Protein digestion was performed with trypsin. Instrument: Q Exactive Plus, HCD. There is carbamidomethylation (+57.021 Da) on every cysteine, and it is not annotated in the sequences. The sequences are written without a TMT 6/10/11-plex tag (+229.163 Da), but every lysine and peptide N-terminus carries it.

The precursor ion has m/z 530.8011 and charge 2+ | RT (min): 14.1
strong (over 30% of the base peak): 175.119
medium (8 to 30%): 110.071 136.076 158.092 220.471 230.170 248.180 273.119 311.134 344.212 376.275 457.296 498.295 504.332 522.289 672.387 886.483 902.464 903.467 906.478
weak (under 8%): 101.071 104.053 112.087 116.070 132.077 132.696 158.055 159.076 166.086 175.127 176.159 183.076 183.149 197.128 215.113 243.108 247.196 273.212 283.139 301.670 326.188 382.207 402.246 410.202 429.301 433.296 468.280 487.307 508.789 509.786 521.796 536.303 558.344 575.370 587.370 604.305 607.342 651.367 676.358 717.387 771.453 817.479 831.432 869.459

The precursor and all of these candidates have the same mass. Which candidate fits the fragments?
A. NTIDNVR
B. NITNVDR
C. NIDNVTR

B (NITNVDR).

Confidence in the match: secure
Explained peaks:
imm(R-NH3)	112.087
y(1)-NH3	158.092
y(1)	175.119
tag ion	230.170
y(2)-NH3	273.119
b(1)	344.212
a(2)	429.301
b(2)	457.296
parent-H2O^2	521.796
parent-NH3^2	522.289
b(3)	558.344
y(5)	604.305
b(4)	672.387
y(6)	717.387
b(5)	771.453
b(6)-NH3	869.459
b(6)	886.483